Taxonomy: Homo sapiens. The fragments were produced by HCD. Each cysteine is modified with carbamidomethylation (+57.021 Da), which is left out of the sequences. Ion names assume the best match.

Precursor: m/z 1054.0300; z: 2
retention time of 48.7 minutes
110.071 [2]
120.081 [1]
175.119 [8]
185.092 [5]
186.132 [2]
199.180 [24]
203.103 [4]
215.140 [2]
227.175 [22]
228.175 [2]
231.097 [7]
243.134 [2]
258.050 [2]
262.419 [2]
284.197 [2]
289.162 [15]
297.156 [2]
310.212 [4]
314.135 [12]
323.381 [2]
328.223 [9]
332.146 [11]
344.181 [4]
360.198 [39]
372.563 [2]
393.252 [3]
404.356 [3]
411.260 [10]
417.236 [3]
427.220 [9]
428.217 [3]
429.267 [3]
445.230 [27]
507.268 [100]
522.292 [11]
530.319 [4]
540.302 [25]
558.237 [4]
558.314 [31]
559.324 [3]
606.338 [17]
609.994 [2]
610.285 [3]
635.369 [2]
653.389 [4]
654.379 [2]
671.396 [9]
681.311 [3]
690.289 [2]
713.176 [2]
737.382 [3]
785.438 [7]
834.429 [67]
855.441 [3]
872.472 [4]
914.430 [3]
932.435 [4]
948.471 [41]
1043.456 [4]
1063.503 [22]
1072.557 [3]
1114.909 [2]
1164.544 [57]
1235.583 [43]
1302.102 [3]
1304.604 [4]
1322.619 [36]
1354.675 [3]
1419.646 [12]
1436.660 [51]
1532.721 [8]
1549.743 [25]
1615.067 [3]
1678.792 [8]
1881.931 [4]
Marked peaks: 507.268 = y4, 834.429 = y7, 1164.544 = y10, 1436.660 = y13, 1235.583 = y11, 948.471 = y8, 360.198 = y3, 1322.619 = y12, 558.314 = b5, 445.230 = int ITTE, 540.302 = b5-H2O, 1549.743 = y14, 199.180 = a2, 227.175 = b2, 1063.503 = y9, 606.338 = y5, 289.162 = y2, 314.135 = int TTE-H2O, 332.146 = int TTE, 411.260 = b4-H2O, 328.223 = b3, 671.396 = b6, 1532.721 = y14-NH3, 175.119 = y1, 1678.792 = y15, 231.097 = int TE, 785.438 = b7, 185.092 = int TT-H2O, 310.212 = b3-H2O, 530.319 = a5, 1304.604 = y12-H2O, 872.472 = b8, 932.435 = y17-NH3++, 653.389 = b6-H2O, 203.103 = int TT, 344.181 = int TEL, 737.382 = y6, 855.441 = b8-NH3, 429.267 = b4, 215.140 = int IT, 243.134 = int EL, 120.081 = imm F
Peptide call: IITTELNSATDNPMVFANR, confident, 99%
Intensity explained: 88% | Cleavages seen: 17 of 18 | Protein: Histidine ammonia-lyase (HAL, P42357) | Organism: Homo sapiens | Order taken from the database: none